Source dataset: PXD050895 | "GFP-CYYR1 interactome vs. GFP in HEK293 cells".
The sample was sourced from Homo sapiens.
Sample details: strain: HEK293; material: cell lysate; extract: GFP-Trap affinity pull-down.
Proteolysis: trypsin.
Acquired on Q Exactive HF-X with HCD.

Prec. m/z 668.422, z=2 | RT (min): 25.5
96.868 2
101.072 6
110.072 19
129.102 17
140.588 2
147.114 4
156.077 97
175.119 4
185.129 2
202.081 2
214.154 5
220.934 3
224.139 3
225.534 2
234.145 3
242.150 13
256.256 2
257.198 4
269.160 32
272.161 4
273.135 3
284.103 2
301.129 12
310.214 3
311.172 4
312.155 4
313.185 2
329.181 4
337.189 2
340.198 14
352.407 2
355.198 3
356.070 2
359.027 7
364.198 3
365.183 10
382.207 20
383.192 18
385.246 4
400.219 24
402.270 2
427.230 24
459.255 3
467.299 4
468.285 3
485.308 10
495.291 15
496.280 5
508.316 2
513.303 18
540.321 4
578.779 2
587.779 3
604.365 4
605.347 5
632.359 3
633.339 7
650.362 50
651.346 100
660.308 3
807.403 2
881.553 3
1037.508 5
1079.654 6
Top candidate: KKPTPVLLPQSK - strong
Bonds covered: 6 of 11
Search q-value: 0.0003
Protein match: Translocation protein SEC63 homolog (SEC63, Q9UGP8)
Neutral mass: 1334.829 Da
Fragment assignments:
96.868 2 ?
101.072 6 imm(Q)
110.072 19 ?
129.102 17 y(1)-H2O+
140.588 2 ?
147.114 4 y(1)+
156.077 97 ?
175.119 4 ?
185.129 2 ?
202.081 2 ?
214.154 5 ?
220.934 3 ?
224.139 3 ?
225.534 2 ?
234.145 3 y(2)+
242.150 13 ?
256.256 2 ?
257.198 4 b(2)+
269.160 32 ?
272.161 4 ?
273.135 3 ?
284.103 2 ?
301.129 12 ?
310.214 3 ?
311.172 4 ?
312.155 4 ?
313.185 2 ?
329.181 4 ?
337.189 2 ?
340.198 14 ?
352.407 2 ?
355.198 3 ?
356.070 2 ?
359.027 7 ?
364.198 3 ?
365.183 10 ?
382.207 20 ?
383.192 18 ?
385.246 4 ?
400.219 24 ?
402.270 2 ?
427.230 24 ?
459.255 3 y(4)+
467.299 4 ?
468.285 3 ?
485.308 10 ?
495.291 15 ?
496.280 5 ?
508.316 2 ?
513.303 18 ?
540.321 4 y(10)++
578.779 2 ?
587.779 3 ?
604.365 4 y(11)++
605.347 5 ?
632.359 3 ?
633.339 7 ?
650.362 50 ?
651.346 100 ?
660.308 3 ?
807.403 2 ?
881.553 3 y(8)+
1037.508 5 ?
1079.654 6 y(10)+